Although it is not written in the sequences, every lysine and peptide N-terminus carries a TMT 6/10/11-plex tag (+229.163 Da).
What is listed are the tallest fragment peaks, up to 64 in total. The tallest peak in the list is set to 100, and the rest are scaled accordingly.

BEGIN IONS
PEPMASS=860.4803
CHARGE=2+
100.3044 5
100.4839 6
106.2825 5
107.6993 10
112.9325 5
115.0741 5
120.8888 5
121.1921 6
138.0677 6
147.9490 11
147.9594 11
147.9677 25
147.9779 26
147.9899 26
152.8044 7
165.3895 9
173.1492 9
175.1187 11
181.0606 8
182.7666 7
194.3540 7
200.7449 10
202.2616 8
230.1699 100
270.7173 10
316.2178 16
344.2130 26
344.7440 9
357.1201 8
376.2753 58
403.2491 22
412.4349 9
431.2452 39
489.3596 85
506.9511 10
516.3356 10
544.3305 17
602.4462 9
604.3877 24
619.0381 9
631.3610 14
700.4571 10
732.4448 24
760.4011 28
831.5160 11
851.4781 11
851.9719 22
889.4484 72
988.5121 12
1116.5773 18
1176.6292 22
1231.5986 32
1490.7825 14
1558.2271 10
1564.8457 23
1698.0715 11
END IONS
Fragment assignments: 376.2753 [y1]; 489.3596 [y2]; 604.3877 [y3]; 732.4448 [y4]; 831.5160 [y5]; 1176.6292 [y8]; 344.2130 [b1]; 431.2452 [b2]; 544.3305 [b3]; 631.3610 [b4]; 760.4011 [b5]; 889.4484 [b6]; 988.5121 [b7]; 1116.5773 [b8]; 1231.5986 [b9]; 316.2178 [a1]; 403.2491 [a2]; 516.3356 [a3]; 851.4781 [p-H2O²⁺]; 851.9719 [p-NH3²⁺]; 230.1699 [whole tag]
Peptide matches: {"NSLSEEVQDLK": "very high, 99%"}
Elemental formula: C68[13C]8H128N16[15N]2O26 | Bond coverage: 10 of 10 | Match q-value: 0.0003 | Stretches of unproven order: none

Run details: The sample derives from Canis lupus familiaris. Experimental condition: strain: MDCK-II. Digestion: trypsin. The instrument used was Orbitrap Fusion Lumos.